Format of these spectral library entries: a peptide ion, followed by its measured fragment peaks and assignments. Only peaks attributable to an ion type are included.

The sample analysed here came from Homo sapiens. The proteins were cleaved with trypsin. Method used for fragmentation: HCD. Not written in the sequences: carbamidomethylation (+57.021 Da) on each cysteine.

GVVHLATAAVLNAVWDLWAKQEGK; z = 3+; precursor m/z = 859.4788
110.072(0.15) (imm. H)
129.103(0.16) (a2)
159.093(0.44) (imm. W)
204.136(0.21) (y2)
228.134(0.10) (int. LN)
333.181(0.11) (y3)
393.228(0.46) (b4)
460.275(0.44) (b10^2)
461.239(0.13) (y4)
478.321(0.15) (a5)
480.278(0.19) (y8^2)
506.314(0.58) (b5)
516.814(0.15) (b11^2)
573.841(0.15) (b12^2)
577.354(0.20) (b6)
589.333(0.43) (y5)
600.350(0.13) (b13-18^2)
609.358(0.79) (b13^2)
630.826(0.18) (y10^2)
660.378(0.26) (y6)
680.356(0.16) (y11^2)
772.903(0.14) (y13^2)
774.424(0.49) (y21^3)
807.447(0.14) (y22^3)
820.477(1.00) (b9)
846.452(0.52) (y7)
919.548(0.92) (b10)
959.539(0.26) (y8)
1032.620(0.25) (b11)
1036.077(0.46) (y19^2)
1074.566(0.53) (y9)
1092.609(0.39) (y20^2)
1260.637(0.78) (y10)
Probability: 99%

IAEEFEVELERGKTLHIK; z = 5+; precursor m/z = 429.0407
102.056(0.35) (imm. E)
110.072(0.15) (imm. H)
120.082(1.00) (imm. F)
129.103(0.22) (y1-18)
130.087(0.13) (y1-17)
147.114(0.18) (y1)
157.134(0.12) (a2)
173.093(0.06) (int. AE-28)
185.129(0.26) (b2)
197.130(0.06) (int. TL-18)
201.088(0.13) (int. AE)
201.124(0.21) (int. EV-28)
211.109(0.05) (int. EV-18)
215.140(0.06) (int. TL)
223.157(0.06) (int. LH-28)
229.119(0.07) (int. EV)
241.083(0.05) (int. EE-18)
249.124(0.05) (int. EF-28)
251.152(0.07) (int. LH)
259.091(0.09) (int. EE)
260.198(0.11) (y2)
277.119(0.07) (int. EF)
314.172(0.14) (b3)
330.130(0.09) (int. AEE)
397.257(0.05) (y3)
398.917(0.07) (y10^3)
415.218(0.04) (a4)
441.930(0.06) (y11^3)
443.218(0.10) (b4)
474.953(0.10) (y12^3)
476.809(0.09) (y8^2)
477.200(0.04) (int. AEEF)
541.331(0.10) (y9^2)
597.872(0.29) (y10^2)
611.391(0.04) (y5)
653.388(0.07) (y11-18^2)
653.891(0.07) (y11-18^2 iso1)
662.393(0.25) (y11^2)
711.924(0.04) (y12^2)
Probability: 99%

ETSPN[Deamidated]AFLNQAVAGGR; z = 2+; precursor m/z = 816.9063
120.081(0.08) (imm. F)
157.098(0.03) (int. SP-28)
158.093(0.04) (y1-17)
167.082(0.17) (int. SP-18)
175.120(0.09) (y1)
185.093(0.07) (int. SP)
213.088(0.30) (b2-18)
215.114(0.03) (y2-17)
232.142(0.08) (y2)
243.110(0.04) (int. NQ)
272.136(0.04) (y3-17)
284.125(0.49) (int. PN[Deamidated]A)
289.163(0.30) (y3)
300.122(0.11) (b3-18)
343.172(0.07) (y4-17)
360.201(0.68) (y4)
371.158(0.07) (int. SPN[Deamidated]A)
431.195(0.09) (int. PN[Deamidated]AF)
459.270(0.28) (y5)
530.308(0.45) (y6)
544.281(0.04) (int. PN[Deamidated]AFL)
583.241(0.06) (b6-18)
641.337(0.10) (y7-17)
755.383(0.08) (y8-17)
772.409(0.93) (y8)
885.492(0.61) (y9)
1015.537(0.03) (y10-17)
1032.562(1.00) (y10)
1103.599(0.19) (y11)
1201.608(0.04) (y12-17)
1218.625(0.19) (y12)
1315.686(0.07) (y13)
Probability: 99%